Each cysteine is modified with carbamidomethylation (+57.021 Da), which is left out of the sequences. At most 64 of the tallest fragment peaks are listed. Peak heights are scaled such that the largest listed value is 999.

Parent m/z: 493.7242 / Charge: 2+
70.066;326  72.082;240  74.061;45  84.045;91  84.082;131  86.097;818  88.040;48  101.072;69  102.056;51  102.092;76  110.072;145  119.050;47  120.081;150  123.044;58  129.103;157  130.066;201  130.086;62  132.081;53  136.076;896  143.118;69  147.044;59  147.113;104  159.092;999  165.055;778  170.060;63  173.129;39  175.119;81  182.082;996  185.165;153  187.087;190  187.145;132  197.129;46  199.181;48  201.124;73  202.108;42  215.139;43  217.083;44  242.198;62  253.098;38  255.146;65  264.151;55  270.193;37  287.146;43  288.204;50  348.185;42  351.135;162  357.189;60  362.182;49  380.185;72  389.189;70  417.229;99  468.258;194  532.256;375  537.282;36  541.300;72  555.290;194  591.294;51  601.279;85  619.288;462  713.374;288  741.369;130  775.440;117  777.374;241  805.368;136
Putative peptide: RIM(ox)DSWY
Probability: 0.98
PTMs: oxidation on M3
Formula: C44H63N11O13S
Monoisotopic mass: 985.4328 Da
Mass error: +1.1 ppm
Measured neutral mass: 985.434 Da
Order not fixed by the main ion series: R1-I2
Interpreted peaks:
70.066;326[n/a]  72.082;240[n/a]  74.061;45[n/a]  84.045;91[n/a]  84.082;131[n/a]  86.097;818[immonium L/I]  88.040;48[immonium D]  101.072;69[n/a]  102.056;51[n/a]  102.092;76[n/a]  110.072;145[n/a]  119.050;47[n/a]  120.081;150[n/a]  123.044;58[n/a]  129.103;157[n/a]  130.066;201[n/a]  130.086;62[n/a]  132.081;53[n/a]  136.076;896[immonium Y]  143.118;69[n/a]  147.044;59[n/a]  147.113;104[n/a]  159.092;999[immonium W]  165.055;778[n/a]  170.060;63[n/a]  173.129;39[n/a]  175.119;81[n/a]  182.082;996[y1]  185.165;153[n/a]  187.087;190[n/a]  187.145;132[n/a]  197.129;46[n/a]  199.181;48[n/a]  201.124;73[n/a]  202.108;42[n/a]  215.139;43[n/a]  217.083;44[n/a]  242.198;62[a2]  253.098;38[n/a]  255.146;65[n/a]  264.151;55[n/a]  270.193;37[b2]  287.146;43[n/a]  288.204;50[n/a]  348.185;42[n/a]  351.135;162[n/a]  357.189;60[n/a]  362.182;49[n/a]  380.185;72[n/a]  389.189;70[n/a]  417.229;99[b3]  468.258;194[b4-CH4SO]  532.256;375[b4]  537.282;36[n/a]  541.300;72[n/a]  555.290;194[b5-CH4SO]  591.294;51[a5]  601.279;85[b5-H2O]  619.288;462[b5]  713.374;288[n/a]  741.369;130[b6-CH4SO]  775.440;117[n/a]  777.374;241[a6]  805.368;136[b6]

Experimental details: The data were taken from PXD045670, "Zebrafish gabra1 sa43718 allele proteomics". This sample is of Danio rerio origin. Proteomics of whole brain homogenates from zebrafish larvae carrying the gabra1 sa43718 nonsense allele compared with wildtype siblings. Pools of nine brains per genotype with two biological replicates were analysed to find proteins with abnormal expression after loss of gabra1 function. Proteolysis: trypsin. Mass spectrometer used: Q Exactive.